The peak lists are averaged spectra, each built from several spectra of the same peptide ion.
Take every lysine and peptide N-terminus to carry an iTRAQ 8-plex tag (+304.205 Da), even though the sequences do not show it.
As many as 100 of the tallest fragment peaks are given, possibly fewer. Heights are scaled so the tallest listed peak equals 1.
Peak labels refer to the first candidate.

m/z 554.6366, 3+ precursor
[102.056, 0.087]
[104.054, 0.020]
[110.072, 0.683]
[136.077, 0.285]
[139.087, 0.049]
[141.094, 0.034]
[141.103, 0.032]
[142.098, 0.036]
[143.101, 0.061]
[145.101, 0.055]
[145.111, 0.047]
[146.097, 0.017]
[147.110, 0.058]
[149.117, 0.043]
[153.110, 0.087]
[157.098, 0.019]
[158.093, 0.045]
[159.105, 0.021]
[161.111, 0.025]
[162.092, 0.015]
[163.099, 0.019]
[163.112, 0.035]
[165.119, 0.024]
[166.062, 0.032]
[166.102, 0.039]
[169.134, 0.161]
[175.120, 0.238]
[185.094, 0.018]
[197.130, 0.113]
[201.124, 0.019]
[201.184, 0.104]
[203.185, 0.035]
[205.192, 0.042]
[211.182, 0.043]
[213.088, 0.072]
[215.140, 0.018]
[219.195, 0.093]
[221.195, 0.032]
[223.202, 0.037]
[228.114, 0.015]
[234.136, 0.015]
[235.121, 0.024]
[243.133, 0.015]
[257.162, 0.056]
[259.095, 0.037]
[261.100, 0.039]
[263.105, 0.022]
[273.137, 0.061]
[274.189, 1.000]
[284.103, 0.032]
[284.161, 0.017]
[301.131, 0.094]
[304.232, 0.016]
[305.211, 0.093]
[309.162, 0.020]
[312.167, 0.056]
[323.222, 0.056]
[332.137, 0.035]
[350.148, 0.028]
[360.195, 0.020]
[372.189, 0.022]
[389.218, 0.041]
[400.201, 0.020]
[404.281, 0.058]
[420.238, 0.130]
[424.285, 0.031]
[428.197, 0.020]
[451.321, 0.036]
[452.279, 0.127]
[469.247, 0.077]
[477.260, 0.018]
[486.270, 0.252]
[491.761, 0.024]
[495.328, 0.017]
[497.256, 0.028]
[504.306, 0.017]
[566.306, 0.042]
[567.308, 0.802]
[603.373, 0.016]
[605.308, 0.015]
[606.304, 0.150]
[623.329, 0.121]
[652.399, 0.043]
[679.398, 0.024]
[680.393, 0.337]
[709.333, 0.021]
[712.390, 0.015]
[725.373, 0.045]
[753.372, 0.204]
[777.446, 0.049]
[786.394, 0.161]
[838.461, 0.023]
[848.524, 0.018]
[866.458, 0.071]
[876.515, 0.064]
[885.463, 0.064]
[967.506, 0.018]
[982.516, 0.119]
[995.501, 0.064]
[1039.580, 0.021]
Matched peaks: y1 +R at 175.120, y2 +V at 274.189, y3 +D at 389.218, y4 +P at 486.270, y5 +H at 623.329, y5^2+ at 312.167, y6 +Y at 786.394, y7 +V at 885.463, y8 +P at 982.516, y8^2+ at 491.761, b1 +F at 452.279, b2 +D at 567.308, b3 +I at 680.393, b4 +P at 777.446, b5 +V at 876.515, b6 +Y at 1039.580, y1-NH3 at 158.093, y2-NH3 at 257.162, y3-NH3 at 372.189, y4-NH3 at 469.247, y5-NH3 at 606.304, a1 at 424.285, a3 at 652.399, a5 at 848.524, PV-CO internal at 169.134, PD-CO internal at 185.094, PV internal at 197.130, PD internal at 213.088, HP internal at 235.121, YH-CO internal at 273.137, YH internal at 301.131, HPD internal at 350.148, PVY internal at 360.195, VYH internal at 400.201, PVYH internal at 497.256, PVYHPD internal at 709.333, immonium H at 110.072, immonium Y at 136.077, intact tag at 305.211
Leading candidate: FDIPVYHPDVR (99%)
Modified residues: only the fixed ones
Formula: C71[13C]7H116N19[15N]O20
Matched intensity: 70%
Backbone bonds with an ion: 10 of 10
Protein match: Dipeptidyl carboxypeptidase (dcp, P24171)
Residues: 386-396

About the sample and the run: The biological material was derived from Escherichia coli. Fragmentation was carried out by HCD.